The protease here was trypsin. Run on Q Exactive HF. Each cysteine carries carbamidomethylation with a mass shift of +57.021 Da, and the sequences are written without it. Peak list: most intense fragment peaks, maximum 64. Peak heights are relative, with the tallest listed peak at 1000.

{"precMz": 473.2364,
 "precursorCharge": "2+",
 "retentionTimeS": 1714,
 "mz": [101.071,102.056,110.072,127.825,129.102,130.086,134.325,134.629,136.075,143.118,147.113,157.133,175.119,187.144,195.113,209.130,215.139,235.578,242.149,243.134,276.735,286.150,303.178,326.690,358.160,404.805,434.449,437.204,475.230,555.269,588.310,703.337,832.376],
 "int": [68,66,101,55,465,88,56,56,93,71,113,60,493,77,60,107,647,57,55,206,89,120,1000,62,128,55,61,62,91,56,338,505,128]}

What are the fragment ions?
* 175.119 = y1
* 303.178 = y2
* 475.230 = y4
* 588.310 = y5
* 703.337 = y6
* 832.376 = y7
* 243.134 = b2
* 358.160 = b3
* 286.150 = y2-17
* 215.139 = a2
* 101.071 = Q immonium
* 102.056 = E immonium

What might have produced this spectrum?
#1 LEDLGDQR: 99%